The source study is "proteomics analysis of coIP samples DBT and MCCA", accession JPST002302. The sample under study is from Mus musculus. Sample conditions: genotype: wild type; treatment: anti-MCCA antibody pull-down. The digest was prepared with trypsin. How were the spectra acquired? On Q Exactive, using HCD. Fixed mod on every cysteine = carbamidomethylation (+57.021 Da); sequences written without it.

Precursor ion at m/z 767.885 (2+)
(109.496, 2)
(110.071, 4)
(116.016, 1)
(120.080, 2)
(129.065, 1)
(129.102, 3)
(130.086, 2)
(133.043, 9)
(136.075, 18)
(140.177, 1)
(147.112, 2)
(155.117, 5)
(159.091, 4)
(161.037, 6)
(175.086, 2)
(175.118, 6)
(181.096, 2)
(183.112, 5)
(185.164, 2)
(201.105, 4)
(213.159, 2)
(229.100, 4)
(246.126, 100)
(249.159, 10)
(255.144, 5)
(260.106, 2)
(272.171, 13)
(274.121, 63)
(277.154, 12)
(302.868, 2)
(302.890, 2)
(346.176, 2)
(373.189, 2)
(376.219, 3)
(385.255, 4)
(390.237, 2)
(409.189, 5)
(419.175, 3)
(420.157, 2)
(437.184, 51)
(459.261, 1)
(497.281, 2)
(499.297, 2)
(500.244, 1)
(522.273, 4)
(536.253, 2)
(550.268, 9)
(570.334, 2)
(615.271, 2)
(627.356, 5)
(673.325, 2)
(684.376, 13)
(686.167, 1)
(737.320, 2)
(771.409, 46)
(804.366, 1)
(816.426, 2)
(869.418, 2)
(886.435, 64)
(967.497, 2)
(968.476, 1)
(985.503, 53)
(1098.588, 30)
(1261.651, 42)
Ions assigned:
175.118,y1+
272.171,y2+
385.255,y3+
499.297,y4+
570.334,y5+
627.356,y6+
684.376,y7+
771.409,y8+
886.435,y9+
985.503,y10+
1098.588,y11+
1261.651,y12+
274.121,b2+
437.184,b3+
550.268,b4+
255.144,y2-NH3+
967.497,y10-H2O+
968.476,y10-NH3+
419.175,b3-H2O+
133.043,a1+
246.126,a2+
409.189,a3+
522.273,a4+
129.065,internal-GA
185.164,internal-LV-CO
213.159,internal-LV
249.159,internal-IY-CO
277.154,internal-IY
376.219,internal-YLV
390.237,internal-IYL
136.075,imm(Y)
Putative IDs:
#1 CIYLVDSGGANLPR | 0.99
Molecular formula: C66H107N19O21S
Calculated monoisotopic mass: 1533.7610 Da
Matched intensity: 88%
From protein: Methylcrotonoyl-CoA carboxylase beta chain, mitochondrial (Mccc2, Q3ULD5)
Position in protein: 167-180
Specificity: one end was not made by the enzyme
Residues the ladder does not order: C1-I2